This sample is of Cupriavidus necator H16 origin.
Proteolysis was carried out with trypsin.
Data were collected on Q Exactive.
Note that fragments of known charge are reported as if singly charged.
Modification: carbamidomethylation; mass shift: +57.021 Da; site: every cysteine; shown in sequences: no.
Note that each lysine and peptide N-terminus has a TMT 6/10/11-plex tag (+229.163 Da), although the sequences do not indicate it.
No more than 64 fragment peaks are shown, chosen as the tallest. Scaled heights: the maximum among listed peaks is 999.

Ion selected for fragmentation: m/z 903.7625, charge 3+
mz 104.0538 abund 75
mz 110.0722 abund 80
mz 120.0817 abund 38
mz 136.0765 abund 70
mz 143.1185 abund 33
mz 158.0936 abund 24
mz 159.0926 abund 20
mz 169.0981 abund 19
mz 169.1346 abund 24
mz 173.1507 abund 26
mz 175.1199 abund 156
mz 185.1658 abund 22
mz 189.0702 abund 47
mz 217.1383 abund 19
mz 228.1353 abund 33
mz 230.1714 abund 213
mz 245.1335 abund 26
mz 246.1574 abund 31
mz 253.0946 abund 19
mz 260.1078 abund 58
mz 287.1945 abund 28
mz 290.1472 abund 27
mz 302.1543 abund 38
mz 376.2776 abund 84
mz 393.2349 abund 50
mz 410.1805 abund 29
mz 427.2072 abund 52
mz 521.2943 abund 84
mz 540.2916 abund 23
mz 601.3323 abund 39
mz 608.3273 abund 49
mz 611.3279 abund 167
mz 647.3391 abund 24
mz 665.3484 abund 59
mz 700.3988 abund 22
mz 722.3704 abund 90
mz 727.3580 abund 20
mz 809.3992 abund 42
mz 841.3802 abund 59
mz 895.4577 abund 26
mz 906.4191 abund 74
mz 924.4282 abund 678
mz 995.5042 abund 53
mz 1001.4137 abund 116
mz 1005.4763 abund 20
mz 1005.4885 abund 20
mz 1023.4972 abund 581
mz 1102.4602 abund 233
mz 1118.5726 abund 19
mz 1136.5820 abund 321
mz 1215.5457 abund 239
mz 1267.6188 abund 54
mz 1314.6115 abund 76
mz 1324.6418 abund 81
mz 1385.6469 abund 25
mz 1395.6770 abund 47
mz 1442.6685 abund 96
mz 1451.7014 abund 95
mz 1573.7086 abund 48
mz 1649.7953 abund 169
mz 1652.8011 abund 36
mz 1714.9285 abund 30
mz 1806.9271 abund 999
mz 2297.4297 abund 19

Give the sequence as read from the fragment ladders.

For the precursor at m/z 903.7625 in charge state 3+, the neutral mass is 2708.266 Da.

y series, C-terminal residue first, counted from water plus a proton (19.018):
y1 175.1199: +156.1021 = R
y2 290.1472: +115.0273 = D
y3 427.2072: +137.0600 = H
y4 540.2916: +113.0844 = L/I
y5 611.3279: +71.0363 = A
y7 841.3802: +230.0523 = tentatively D + D
y8 1001.4137: +160.0335 = C(+57.02)
y9 1102.4602: +101.0465 = T
y10 1215.5457: +113.0855 = L/I
y11 1314.6115: +99.0658 = V
y12 1385.6469: +71.0354 = A
y13 1442.6685: +57.0216 = G
y14 1573.7086: +131.0401 = M
The gap from the last y ion to the whole peptide (MH+) is 1135.56, which corresponds to residues left unassigned

We read the b series from the N-terminus, starting from a proton (1.007):
b1 393.2349: +392.2276 = Y with the terminal +229.16
b2 521.2943: +128.0594 = Q
b3 608.3273: +87.0330 = S
b4 665.3484: +57.0211 = G
b5 722.3704: +57.0220 = G
b6 809.3992: +87.0288 = S
b7 924.4282: +115.0290 = D
b8 1023.4972: +99.0690 = V
b9 1136.5820: +113.0848 = L/I
b10 1267.6188: +131.0368 = M
b11 1324.6418: +57.0230 = G
b12 1395.6770: +71.0352 = A

Together the steps give YQSGGSDVLMGAVLTC[gap 230.0523]ALHDR, with each open stretch written as its mass. Mass does not tell L from I, so L stands for either.

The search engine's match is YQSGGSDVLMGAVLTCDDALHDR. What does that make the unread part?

- DD: calculated 230.054, observed 230.0523
The whole peptide comes to 2708.274 Da, against 2708.266 measured.

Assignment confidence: 0.99
Matched peaks:
104.0538	Imm-M
110.0722	Imm-H
136.0765	Imm-Y
158.0936	y(1)-NH3
175.1199	y(1)
189.0702	int. MG
217.1383	int. LM-CO
228.1353	int. GAV
230.1714	whole tag
245.1335	int. LM
253.0946	int. HD
260.1078	int. MGA
290.1472	y(2)
302.1543	int. LMG
393.2349	b(1)
410.1805	y(3)-NH3
427.2072	y(3)
521.2943	b(2)
540.2916	y(4)
608.3273	b(3)
611.3279	y(5)
647.3391	b(4)-H2O
665.3484	b(4)
722.3704	b(5)
809.3992	b(6)
841.3802	y(7)
906.4191	b(7)-H2O
924.4282	b(7)
995.5042	a(8)
1001.4137	y(8)
1005.4885	b(8)-H2O
1023.4972	b(8)
1102.4602	y(9)
1118.5726	b(9)-H2O
1136.5820	b(9)
1215.5457	y(10)
1267.6188	b(10)
1314.6115	y(11)
1324.6418	b(11)
1385.6469	y(12)
1395.6770	b(12)
1442.6685	y(13)
1573.7086	y(14)